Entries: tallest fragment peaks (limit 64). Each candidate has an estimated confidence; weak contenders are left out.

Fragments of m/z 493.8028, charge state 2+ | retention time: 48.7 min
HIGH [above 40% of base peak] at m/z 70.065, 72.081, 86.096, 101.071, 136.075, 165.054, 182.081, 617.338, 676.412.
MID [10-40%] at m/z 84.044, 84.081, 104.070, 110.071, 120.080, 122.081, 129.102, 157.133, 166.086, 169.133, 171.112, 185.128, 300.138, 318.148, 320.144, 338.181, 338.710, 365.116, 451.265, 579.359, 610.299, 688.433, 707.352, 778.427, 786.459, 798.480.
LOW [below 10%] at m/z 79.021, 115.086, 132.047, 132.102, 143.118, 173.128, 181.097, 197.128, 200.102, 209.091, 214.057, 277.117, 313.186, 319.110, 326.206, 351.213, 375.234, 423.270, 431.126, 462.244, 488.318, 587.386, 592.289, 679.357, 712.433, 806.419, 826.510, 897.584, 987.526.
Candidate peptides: {"VAQTVIRSL": 0.99}
PTMs: none
Calculated monoisotopic mass: 985.5920 Da
Intensity explained: 26%
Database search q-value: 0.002
Protein: UNC93-like protein MFSD11 (MFSD11, O43934)
Species: Homo sapiens
Measured neutral mass: 985.591 Da
Order not shown by the fragments: V1-A2, R7-S8
Peak labels: imm. V 72.081 | imm. Q-NH3 84.044 | imm. L/I 86.096 | imm. Q 101.071 | y1 132.102 | a2 143.118 | b2 171.112 | y3 375.234 | y4 488.318 | y5 587.386 | y6 688.433 | y7-H2O 798.480

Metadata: Species in the dataset: Homo sapiens and Human immunodeficiency virus 1. Digestion protocol: none (no protease). Instrument for these spectra: Q Exactive HF.